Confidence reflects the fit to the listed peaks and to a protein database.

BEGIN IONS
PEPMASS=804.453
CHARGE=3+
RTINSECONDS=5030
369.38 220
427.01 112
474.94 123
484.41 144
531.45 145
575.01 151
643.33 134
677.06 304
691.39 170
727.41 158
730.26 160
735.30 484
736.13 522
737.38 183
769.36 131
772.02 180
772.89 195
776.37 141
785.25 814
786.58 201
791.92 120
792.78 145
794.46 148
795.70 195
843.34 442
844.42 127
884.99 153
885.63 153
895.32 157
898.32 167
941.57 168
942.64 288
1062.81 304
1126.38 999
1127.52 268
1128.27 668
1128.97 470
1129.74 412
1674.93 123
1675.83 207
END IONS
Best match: [TMTpro]-K[TMTpro]PNISGFTDISPEELR
Match confidence: 0.99
PTMs: a TMTpro tag on the N-terminus and a TMTpro tag on K1; Monoisotopic mass: 2410.3353 Da; Matched intensity: 34%; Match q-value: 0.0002; Source protein: Nucleoporin NUP42 (NUP42, O15504); Protein positions: 144-159; Order not fixed by the main ion series: P2-N3, G6-F7, P12-E14, L15-R16
Ions assigned:
369.38	b1^2
474.94	b3^2
531.45	b4^2
575.01	b5^2
643.33	y5
677.06	b7^2
727.41	b8^2
730.26	y6
776.37	b9-17^2 or b9-18^2
785.25	b9^2
843.34	y7
844.42	y7 iso1
884.99	b11^2
1062.81	b14^2
1674.93	y15

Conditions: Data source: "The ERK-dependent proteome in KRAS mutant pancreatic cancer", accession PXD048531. In terms of species, the sample is from Homo sapiens. Conditions of this sample: material: cultured cells; health: pancreatic ductal adenocarcinoma (KRAS mutant); extract: total peptides (global proteome); multiplexed conditions: SCH772984 1 uM vs vehicle (DMSO), 1 h and 24 h; fraction: 8. The sample was digested using trypsin. For these measurements the instrument was Orbitrap Fusion Lumos and fragmentation was done by CID. Fragment masses are of low resolution, good to about 0.5 m/z.